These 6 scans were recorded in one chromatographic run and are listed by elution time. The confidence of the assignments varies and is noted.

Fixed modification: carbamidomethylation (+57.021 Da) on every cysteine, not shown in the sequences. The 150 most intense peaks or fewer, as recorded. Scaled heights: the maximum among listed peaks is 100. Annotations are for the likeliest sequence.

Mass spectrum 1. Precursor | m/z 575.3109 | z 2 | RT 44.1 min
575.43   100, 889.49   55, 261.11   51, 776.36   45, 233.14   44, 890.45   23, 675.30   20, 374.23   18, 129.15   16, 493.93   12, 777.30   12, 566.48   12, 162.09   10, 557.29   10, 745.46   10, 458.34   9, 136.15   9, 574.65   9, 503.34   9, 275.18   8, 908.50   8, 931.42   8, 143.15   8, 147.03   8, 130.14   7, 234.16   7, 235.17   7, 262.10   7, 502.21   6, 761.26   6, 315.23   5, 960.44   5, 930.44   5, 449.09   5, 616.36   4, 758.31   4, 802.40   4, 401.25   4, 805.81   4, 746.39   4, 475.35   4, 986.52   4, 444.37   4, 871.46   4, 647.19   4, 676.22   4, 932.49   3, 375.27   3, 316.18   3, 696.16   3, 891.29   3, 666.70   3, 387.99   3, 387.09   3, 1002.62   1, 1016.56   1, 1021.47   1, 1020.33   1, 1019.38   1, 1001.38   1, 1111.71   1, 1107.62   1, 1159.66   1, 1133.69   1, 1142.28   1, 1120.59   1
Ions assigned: 129.15 (y1-H2O), 136.15 (Y immonium), 147.03 (y1), 162.09 (a1), 233.14 (a2), 261.11 (b2), 275.18 (y2), 374.23 (b3 or y3), 475.35 (b4), 502.21 (b9++), 503.34 (y4), 566.48 (precursor-H2O++), 647.19 (b6), 675.30 (y6), 676.22 (y6 M+1), 758.31 (b7-H2O), 776.36 (y7), 777.30 (y7 M+1), 871.46 (y8-H2O), 889.49 (y8), 890.45 (y8 M+1), 960.44 (y9), 986.52 (b9-NH3)
Potential peptides:
1. [Delta:H(2)C(2)]-YALTGDEVKK [0.65]
2. none of these [0.35]

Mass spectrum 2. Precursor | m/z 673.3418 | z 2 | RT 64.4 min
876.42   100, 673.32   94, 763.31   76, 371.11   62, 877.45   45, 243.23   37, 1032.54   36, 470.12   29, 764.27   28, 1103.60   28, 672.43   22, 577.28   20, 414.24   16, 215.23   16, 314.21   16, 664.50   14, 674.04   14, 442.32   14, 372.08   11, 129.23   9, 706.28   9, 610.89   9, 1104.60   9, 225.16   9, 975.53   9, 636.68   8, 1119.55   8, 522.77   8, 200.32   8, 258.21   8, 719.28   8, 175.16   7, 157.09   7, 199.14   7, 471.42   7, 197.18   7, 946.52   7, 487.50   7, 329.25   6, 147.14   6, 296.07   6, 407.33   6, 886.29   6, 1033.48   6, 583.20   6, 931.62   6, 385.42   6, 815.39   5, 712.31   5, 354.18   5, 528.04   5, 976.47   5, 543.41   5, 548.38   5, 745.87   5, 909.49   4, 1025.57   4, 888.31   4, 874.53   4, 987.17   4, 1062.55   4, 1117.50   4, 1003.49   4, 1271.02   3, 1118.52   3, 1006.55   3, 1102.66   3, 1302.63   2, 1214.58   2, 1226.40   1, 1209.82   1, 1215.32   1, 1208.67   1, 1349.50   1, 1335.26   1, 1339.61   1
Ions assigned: 157.09 (y1-H2O), 175.16 (y1), 215.23 (a2), 225.16 (b2-H2O), 243.23 (b2), 296.07 (b3-H2O), 314.21 (b3), 371.11 (b4), 372.08 (b4 M+1), 414.24 (y4), 442.32 (a5), 470.12 (b5), 577.28 (y5), 583.20 (b6), 664.50 (precursor-H2O++), 706.28 (y6), 763.31 (y7), 764.27 (y7 M+1), 876.42 (y8), 877.45 (y8 M+1), 975.53 (y9), 976.47 (y9 M+1), 1032.54 (y10), 1033.48 (y10 M+1), 1103.60 (y11), 1104.60 (y11 M+1), 1214.58 (y12-H2O)
Potential peptides:
1. [Acetyl]-AEAGVLGEYPAAR [0.75]
2. none of these [0.25]

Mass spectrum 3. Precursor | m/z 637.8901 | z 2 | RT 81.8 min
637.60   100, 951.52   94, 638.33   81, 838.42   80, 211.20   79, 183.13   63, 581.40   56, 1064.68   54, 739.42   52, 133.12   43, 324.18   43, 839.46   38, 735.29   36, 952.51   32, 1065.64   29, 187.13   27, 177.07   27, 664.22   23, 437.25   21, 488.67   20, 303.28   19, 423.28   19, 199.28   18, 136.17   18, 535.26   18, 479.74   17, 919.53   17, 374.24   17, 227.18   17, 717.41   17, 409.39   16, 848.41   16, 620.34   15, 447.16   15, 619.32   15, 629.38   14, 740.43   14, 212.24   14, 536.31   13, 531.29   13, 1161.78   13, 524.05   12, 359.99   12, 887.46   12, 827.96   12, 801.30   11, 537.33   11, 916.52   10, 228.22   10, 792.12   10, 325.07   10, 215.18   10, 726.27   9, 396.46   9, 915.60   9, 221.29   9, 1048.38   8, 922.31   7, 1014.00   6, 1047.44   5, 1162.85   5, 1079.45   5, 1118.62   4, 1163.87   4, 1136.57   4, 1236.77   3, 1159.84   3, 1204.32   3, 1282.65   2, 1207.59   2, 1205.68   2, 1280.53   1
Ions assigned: 136.17 (Y immonium), 183.13 (a2), 211.20 (b2), 303.28 (y2), 324.18 (b3), 374.24 (y3), 409.39 (a4), 437.25 (b4), 581.40 (y10++), 619.32 (b6-H2O), 739.42 (y6), 740.43 (y6 M+1), 838.42 (y7), 839.46 (y7 M+1), 951.52 (y8), 952.51 (y8 M+1), 1047.44 (y9-NH3), 1064.68 (y9), 1065.64 (y9 M+1), 1161.78 (y10), 1162.85 (y10 M+1)
Potential peptides:
1. LPIIVTTYAK[Formyl]K [0.70]
2. LPIIVTTYAKK[Formyl] [0.20]
The fragments leave the site open.

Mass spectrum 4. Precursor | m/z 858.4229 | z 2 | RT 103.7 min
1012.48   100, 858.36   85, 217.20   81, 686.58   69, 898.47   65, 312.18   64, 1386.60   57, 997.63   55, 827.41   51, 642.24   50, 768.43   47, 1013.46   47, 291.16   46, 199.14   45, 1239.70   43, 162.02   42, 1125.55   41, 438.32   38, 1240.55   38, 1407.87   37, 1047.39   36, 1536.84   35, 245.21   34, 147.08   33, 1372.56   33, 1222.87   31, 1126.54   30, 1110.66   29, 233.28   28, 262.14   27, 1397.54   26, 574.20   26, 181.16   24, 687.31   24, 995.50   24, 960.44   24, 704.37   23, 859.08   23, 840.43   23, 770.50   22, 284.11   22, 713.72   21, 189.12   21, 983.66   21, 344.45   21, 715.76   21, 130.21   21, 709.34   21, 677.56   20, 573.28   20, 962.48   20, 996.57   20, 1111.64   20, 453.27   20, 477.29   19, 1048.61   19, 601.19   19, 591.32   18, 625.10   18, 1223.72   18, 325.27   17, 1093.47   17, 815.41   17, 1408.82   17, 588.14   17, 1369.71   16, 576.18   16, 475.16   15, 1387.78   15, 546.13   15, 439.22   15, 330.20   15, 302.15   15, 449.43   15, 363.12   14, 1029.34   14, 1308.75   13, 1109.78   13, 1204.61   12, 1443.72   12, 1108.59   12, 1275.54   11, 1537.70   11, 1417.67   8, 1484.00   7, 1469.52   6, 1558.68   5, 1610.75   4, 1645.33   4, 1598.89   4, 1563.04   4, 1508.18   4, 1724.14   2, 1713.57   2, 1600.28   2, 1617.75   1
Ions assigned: 130.21 (b1 or y1-NH3), 147.08 (y1), 189.12 (a2), 199.14 (b2-H2O), 217.20 (b2), 302.15 (a3), 312.18 (b3-H2O), 330.20 (b3), 438.32 (y3), 439.22 (y3 M+1), 477.29 (b4), 573.28 (b5-H2O), 574.20 (b5-NH3), 591.32 (b5), 642.24 (y5), 687.31 (b6-NH3), 704.37 (b6), 827.41 (y7), 898.47 (y8), 995.50 (y9-NH3), 1012.48 (y9), 1013.46 (y9 M+1), 1108.59 (y10-NH3), 1125.55 (y10), 1126.54 (y10 M+1), 1239.70 (y11), 1240.55 (y11 M+1), 1369.71 (y12-NH3), 1386.60 (y12), 1387.78 (y12 M+1)
Potential peptides:
1. [Acetyl]-SSIFNLNANAGFYQK [0.70]
2. none of these [0.30]

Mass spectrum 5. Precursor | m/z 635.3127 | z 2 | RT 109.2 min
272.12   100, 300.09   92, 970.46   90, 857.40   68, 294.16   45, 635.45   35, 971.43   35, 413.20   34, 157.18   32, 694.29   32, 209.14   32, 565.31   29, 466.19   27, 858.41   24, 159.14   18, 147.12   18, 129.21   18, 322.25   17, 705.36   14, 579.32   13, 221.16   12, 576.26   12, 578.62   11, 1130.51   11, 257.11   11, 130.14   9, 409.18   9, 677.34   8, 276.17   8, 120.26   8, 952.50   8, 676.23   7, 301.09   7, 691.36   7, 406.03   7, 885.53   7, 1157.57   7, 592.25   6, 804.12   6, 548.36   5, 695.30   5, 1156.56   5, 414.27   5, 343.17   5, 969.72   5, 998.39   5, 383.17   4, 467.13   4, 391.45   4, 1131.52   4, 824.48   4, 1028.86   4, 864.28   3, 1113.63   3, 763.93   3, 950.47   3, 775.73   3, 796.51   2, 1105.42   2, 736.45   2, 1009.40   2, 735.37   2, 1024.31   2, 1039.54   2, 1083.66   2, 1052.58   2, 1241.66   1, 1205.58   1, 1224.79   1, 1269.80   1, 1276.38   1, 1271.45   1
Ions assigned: 129.21 (y1-H2O), 147.12 (y1), 272.12 (a2), 276.17 (y2-H2O), 294.16 (y2), 300.09 (b2), 409.18 (y3), 413.20 (b3), 414.27 (b3 M+1), 466.19 (y4), 467.13 (y4 M+1), 565.31 (y5), 576.26 (b4), 676.23 (y6-H2O), 677.34 (y6-NH3 or a5), 694.29 (y6), 695.30 (y6 M+1), 705.36 (b5), 857.40 (y7), 858.41 (y7 M+1), 952.50 (y8-H2O), 970.46 (y8), 971.43 (y8 M+1), 1105.42 (b9-H2O), 1130.51 (y9), 1131.52 (y9 M+1)
Potential peptides:
1. [Delta:H(2)C(2)]-ICLYEVGDFK [0.90]
Protein: Crystallin, beta B1,-like 2 (crybb1l2, A7E2K5); Order taken from the database: none

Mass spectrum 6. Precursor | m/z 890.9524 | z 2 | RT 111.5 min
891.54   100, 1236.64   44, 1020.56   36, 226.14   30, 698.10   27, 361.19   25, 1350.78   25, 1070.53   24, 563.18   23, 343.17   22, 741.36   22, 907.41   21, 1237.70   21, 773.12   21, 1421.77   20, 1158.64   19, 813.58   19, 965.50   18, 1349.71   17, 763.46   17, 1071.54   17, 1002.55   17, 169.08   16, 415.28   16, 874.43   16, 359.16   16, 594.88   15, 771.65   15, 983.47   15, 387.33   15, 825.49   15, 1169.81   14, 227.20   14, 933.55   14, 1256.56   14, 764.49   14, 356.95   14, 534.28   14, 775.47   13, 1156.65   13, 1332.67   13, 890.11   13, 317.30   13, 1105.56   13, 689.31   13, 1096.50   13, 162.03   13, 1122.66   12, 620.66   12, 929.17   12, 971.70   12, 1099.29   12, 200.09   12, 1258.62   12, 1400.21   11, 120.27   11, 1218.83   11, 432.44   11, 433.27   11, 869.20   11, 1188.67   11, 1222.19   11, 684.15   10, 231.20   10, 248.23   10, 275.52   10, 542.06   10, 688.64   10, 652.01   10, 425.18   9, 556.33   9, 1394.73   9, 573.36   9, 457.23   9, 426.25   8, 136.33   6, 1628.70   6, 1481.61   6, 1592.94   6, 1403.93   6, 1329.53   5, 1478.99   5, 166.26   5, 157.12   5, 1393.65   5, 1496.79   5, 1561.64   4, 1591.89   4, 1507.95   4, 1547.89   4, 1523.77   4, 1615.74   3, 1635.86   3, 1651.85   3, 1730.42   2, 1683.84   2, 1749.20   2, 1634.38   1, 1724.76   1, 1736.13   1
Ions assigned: 162.03 (a1), 231.20 (y2-NH3), 248.23 (y2), 343.17 (b3-H2O), 361.19 (b3), 563.18 (y5), 763.46 (y7), 933.55 (y9), 1020.56 (y10), 1105.56 (b11), 1236.64 (y12), 1237.70 (y12 M+1), 1332.67 (y13-NH3), 1349.71 (y13), 1591.89 (y16)
Potential peptides:
1. [Acetyl]-FNGALDTSGLSLSVETK [0.80]
2. none of these [0.20]

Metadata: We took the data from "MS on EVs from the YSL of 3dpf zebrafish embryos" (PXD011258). Source organism: Danio rerio. Embryos dissociated with collagenase I; exosomes isolated from supernatant by ultracentrifugation; GFP-trap enrichment; nanoLC C18 100 min gradient on Orbitrap Fusion, HCD with ion trap MS2. The sample: material: extracellular vesicles. Digestion: trypsin. Acquired on LTQ Orbitrap with HCD. Fragment masses are of low resolution, good to about 0.5 m/z.